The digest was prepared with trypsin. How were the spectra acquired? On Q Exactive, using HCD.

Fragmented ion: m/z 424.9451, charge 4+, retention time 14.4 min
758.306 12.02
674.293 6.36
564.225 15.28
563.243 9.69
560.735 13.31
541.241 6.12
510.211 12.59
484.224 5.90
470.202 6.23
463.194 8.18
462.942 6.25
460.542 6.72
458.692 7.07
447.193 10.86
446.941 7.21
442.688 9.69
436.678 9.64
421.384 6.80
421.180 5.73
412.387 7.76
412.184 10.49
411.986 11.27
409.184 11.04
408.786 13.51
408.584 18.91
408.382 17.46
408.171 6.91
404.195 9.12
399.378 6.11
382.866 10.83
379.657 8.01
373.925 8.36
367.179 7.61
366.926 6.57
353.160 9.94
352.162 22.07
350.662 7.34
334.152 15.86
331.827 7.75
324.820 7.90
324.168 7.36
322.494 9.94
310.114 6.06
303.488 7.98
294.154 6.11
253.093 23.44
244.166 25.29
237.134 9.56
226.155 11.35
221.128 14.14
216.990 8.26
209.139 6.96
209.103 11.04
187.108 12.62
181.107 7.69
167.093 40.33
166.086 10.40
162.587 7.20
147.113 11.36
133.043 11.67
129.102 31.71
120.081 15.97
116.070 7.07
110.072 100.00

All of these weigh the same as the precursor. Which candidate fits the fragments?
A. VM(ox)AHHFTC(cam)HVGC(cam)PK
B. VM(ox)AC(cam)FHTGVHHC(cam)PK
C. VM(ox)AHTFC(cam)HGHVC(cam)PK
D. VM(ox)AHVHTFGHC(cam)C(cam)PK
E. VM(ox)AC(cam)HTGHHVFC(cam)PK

VM(ox)AHVHTFGHC(cam)C(cam)PK, option D.

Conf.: 85%
Also possible: VMAHVH(ox)TFGHC(cam)C(cam)PK (confidence 5%); VMAH(ox)VHTFGHC(cam)C(cam)PK (confidence 5%)
Peak assignments (best match): [(110.07, "Imm-H"), (129.10, "y1-18"), (244.17, "y2"), (120.08, "Imm-F"), (564.23, "y4"), (758.31, "y6"), (133.04, "Imm-C(cam)"), (147.11, "y1"), (226.16, "y2-18"), (563.24, "y9-18(2+)"), (404.20, "y3"), (379.66, "y6(2+)"), (460.54, "y11(3+)"), (484.22, "y12(3+)")]